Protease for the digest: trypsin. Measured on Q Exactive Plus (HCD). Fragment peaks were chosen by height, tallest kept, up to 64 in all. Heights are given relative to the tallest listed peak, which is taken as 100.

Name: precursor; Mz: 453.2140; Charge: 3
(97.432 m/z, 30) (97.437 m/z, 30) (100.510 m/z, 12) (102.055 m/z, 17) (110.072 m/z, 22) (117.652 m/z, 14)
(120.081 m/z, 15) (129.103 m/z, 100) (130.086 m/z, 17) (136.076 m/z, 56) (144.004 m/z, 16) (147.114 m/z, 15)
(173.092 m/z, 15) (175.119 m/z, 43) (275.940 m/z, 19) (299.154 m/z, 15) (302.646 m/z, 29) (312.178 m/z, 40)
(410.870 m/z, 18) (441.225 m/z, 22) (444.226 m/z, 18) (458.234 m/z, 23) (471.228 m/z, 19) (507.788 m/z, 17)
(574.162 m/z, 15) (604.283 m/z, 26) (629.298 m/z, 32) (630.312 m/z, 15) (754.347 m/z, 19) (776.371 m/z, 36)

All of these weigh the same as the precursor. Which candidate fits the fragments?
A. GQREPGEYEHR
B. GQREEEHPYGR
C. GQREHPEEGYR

A: GQREPGEYEHR. Compare the matched b and y ions: 7 for A, 2 for B and 2 for C.

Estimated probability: 99%
Explained peaks:
- imm(E), 102.055
- imm(H), 110.072
- imm(Y), 136.076
- y1, 175.119
- y4++, 302.646
- y2, 312.178
- y3, 441.225
- b4, 471.228
- y4, 604.283
- b7, 754.347